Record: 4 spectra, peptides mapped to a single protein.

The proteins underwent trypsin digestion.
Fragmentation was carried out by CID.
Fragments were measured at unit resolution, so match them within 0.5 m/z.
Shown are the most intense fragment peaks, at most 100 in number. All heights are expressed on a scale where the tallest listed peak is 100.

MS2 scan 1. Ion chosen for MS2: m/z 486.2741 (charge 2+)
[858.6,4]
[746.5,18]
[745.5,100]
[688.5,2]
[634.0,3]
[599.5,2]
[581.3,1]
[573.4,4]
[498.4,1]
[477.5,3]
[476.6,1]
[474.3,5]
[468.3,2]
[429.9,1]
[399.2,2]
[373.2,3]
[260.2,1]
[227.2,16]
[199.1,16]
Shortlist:
1. IIGDVTPEK: 0.99
Fragment annotation: 745.5 is y7; 746.5 is y7 M+1; 227.2 is b2; 199.1 is a2; 474.3 is y4; 858.6 is y8; 573.4 is y5; 477.5 is precursor-H2O^2; 373.2 is y3; 399.2 is b4; 599.5 is b6; 498.4 is b5

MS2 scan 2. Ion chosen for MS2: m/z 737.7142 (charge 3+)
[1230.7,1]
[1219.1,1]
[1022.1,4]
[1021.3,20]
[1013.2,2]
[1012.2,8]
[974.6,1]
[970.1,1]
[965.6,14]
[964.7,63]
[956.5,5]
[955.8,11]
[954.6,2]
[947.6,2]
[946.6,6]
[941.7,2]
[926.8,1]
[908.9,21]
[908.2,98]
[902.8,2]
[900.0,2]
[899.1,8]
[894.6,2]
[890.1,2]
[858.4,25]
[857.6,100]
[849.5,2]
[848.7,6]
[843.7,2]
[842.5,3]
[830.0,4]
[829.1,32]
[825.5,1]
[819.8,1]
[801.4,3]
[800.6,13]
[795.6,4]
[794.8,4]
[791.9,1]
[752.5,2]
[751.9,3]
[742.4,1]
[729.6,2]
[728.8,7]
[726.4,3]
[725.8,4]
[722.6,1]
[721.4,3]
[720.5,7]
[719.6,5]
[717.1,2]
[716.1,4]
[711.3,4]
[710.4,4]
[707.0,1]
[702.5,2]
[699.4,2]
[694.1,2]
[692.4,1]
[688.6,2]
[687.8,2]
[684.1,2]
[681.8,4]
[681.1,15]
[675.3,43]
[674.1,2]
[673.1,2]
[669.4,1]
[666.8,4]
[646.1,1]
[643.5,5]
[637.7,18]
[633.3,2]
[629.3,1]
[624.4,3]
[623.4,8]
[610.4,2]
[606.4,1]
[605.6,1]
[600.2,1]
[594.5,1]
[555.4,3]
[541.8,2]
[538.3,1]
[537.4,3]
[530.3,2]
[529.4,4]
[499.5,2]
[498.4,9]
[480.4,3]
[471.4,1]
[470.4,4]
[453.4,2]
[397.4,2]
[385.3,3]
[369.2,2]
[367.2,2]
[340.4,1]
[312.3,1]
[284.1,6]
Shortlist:
1. GIILTGGPASVYKEDSPTYSR: 0.99
Fragment annotation: 857.6 is y16^2; 908.2 is y17^2; 964.7 is y18^2; 675.3 is y19-H2O^3; 829.1 is y15^2; 1021.3 is y19^2; 681.1 is y19^3; 800.6 is y14^2; 955.8 is y18-H2O^2; 498.4 is b5; 1012.2 is y19-H2O^2; 623.4 is y5 or y10^2; 284.1 is b3; 710.4 is y6; 537.4 is b6-H2O; 555.4 is b6; 480.4 is b5-H2O; 954.6 is y8; 843.7 is b17^2; 673.1 is y11^2; 499.5 is b5 M+1; 538.3 is b6-H2O M+1

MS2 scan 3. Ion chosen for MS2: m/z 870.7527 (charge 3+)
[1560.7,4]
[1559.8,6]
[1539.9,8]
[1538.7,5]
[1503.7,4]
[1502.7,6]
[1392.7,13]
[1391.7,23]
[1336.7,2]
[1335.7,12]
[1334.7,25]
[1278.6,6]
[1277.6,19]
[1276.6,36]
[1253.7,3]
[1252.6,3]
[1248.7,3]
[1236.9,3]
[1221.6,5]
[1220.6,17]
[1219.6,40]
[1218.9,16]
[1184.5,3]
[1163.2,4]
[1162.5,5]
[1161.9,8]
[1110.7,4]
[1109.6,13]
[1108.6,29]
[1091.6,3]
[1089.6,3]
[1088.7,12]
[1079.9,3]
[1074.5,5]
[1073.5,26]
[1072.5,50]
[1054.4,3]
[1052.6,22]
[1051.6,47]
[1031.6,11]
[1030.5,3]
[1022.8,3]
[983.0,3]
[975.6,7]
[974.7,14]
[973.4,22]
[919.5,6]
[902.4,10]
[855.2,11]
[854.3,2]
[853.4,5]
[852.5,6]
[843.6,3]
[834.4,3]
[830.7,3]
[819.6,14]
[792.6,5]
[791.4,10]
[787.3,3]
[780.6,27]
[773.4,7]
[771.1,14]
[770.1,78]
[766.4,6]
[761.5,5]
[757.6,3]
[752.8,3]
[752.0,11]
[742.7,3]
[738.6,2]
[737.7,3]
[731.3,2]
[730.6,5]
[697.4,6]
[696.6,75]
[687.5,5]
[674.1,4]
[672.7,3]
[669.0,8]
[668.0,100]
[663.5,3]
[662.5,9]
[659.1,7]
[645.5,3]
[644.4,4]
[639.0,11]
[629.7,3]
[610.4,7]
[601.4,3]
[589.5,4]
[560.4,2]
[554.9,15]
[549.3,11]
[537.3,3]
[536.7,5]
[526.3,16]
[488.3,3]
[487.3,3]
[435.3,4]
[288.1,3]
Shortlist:
1. KDEGDEVEAVFGPEGPYELNFIR: 0.99
Fragment annotation: 668.0 is y11^2; 770.1 is y13^2; 696.6 is y12^2; 1072.5 is b10; 1051.6 is y8; 1219.6 is b11; 1276.6 is b12; 1108.6 is y9; 780.6 is b15^2; 1073.5 is b10 M+1; 1334.7 is y11; 1391.7 is y12; 1052.6 is y8 M+1; 973.4 is b9; 1277.6 is b12 M+1; 1218.9 is b22^2; 526.3 is y8^2; 554.9 is y9^2; 819.6 is y14^2; 1109.6 is y9 M+1; 1392.7 is y12 M+1; 1335.7 is y11 M+1; 1088.7 is b20^2; 752.0 is b14^2; 639.0 is b12^2; 1031.6 is b19^2; 855.2 is y15^2; 549.3 is y4; 902.4 is b8; 791.4 is y6; 662.5 is y5; 1161.9 is b21^2; 919.5 is y16^2; 1502.7 is b14; 1559.8 is b15; 792.6 is y6 M+1; 1538.7 is y13; 1503.7 is b14 M+1; 644.4 is y5-H2O; 435.3 is y3; 1560.7 is b15 M+1; 663.5 is y5 M+1; 288.1 is y2; 1054.4 is b10-H2O

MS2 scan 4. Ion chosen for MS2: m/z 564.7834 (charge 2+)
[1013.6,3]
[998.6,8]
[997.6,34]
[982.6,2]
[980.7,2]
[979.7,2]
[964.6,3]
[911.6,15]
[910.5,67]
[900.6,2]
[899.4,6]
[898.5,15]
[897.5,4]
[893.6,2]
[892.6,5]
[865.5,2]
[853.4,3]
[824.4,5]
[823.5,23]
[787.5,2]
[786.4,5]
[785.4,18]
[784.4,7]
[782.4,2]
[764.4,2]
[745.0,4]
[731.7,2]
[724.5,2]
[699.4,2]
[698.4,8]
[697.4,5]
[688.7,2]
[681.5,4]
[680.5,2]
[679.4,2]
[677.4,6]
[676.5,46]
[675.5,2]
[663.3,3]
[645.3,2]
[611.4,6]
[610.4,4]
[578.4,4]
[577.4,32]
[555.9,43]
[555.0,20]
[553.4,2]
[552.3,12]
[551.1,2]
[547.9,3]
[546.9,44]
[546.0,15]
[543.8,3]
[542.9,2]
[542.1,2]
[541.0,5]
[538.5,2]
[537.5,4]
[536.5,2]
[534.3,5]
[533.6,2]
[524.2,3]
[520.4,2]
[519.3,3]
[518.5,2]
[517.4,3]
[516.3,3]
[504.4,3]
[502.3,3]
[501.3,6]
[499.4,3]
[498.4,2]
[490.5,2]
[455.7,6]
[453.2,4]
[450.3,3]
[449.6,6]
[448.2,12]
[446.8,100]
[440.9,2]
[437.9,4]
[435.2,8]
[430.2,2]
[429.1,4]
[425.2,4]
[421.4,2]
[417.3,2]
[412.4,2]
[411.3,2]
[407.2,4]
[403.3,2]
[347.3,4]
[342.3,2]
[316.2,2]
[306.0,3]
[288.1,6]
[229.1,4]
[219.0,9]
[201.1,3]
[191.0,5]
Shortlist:
1. MSSFVETTVK: 0.99
Fragment annotation: 446.8 is y8-H2O^2; 910.5 is y8; 676.5 is y6; 555.9 is precursor-H2O^2; 997.6 is y9; 577.4 is y5; 823.5 is y7; 911.6 is y8 M+1; 448.2 is y4; 552.3 is b5; 219.0 is b2; 435.2 is b4-H2O; 998.6 is y9 M+1; 677.4 is y6 M+1; 288.1 is b3-H2O; 824.4 is y7 M+1; 191.0 is a2; 892.6 is y8-H2O; 534.3 is b5-H2O; 681.5 is b6; 453.2 is b4; 347.3 is y3; 578.4 is y5 M+1; 425.2 is a4; 201.1 is b2-H2O; 663.3 is b6-H2O; 553.4 is b5 M+1; 982.6 is b9; 782.4 is b7

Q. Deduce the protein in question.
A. GMP synthase [glutamine-hydrolyzing] (guaA, A0A1M6A0E2, Butyrivibrio fibrisolvens).

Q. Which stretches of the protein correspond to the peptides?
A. GIILTGGPASVYKEDSPTYSR (49-69), MSSFVETTVK (203-212), KDEGDEVEAVFGPEGPYELNFIR (260-282), IIGDVTPEK (405-413).

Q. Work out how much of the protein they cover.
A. 63 of 518 residues, which is 12%.